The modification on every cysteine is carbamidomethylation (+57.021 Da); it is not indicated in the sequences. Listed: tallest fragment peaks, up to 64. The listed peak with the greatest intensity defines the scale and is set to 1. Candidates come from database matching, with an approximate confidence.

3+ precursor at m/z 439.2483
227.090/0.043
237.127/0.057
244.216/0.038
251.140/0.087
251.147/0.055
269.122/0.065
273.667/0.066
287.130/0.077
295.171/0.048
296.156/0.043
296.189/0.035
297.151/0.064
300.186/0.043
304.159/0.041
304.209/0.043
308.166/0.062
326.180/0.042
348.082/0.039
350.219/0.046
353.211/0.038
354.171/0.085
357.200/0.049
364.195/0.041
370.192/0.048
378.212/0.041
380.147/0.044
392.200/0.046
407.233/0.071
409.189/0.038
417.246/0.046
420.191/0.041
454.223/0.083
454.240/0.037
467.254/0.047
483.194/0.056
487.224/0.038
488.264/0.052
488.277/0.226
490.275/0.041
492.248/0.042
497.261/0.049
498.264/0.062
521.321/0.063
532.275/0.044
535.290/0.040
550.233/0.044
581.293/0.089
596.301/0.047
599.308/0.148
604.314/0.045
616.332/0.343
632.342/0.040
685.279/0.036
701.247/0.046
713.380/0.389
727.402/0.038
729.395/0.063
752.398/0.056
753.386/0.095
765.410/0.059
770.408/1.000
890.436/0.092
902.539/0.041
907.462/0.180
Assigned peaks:
y2 +ER	304.159
y3 +L	417.246
y4 +A	488.277
y5 +Q	616.332
y6 +P	713.380
y6 2+	357.200
y7 +G	770.408
y8 +H	907.462
y8 2+	454.240
b3 +PVV	296.189
b5 2+ +LH	273.667
y2-NH3	287.130
y5-NH3	599.308
y7-H2O	752.398
y7-NH3	753.386
y8-NH3	890.436
internal-LH	251.147
internal-PQA	297.151
internal-LHG	308.166
Leading candidate: PVVLHGPQALER (0.99)
Formula: C59H98N18O16; Monoisotopic mass: 1314.7408 Da; Explained intensity: 58%; Backbone bonds with an ion: 8 of 11; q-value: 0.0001; Measured neutral mass: 1314.723 Da

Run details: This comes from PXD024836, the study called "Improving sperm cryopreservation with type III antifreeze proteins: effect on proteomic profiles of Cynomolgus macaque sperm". Conditions of this sample: organism: Macaca fascicularis; material: sperm. Enzymatic digestion was performed using trypsin. Data were collected on timsTOF Pro.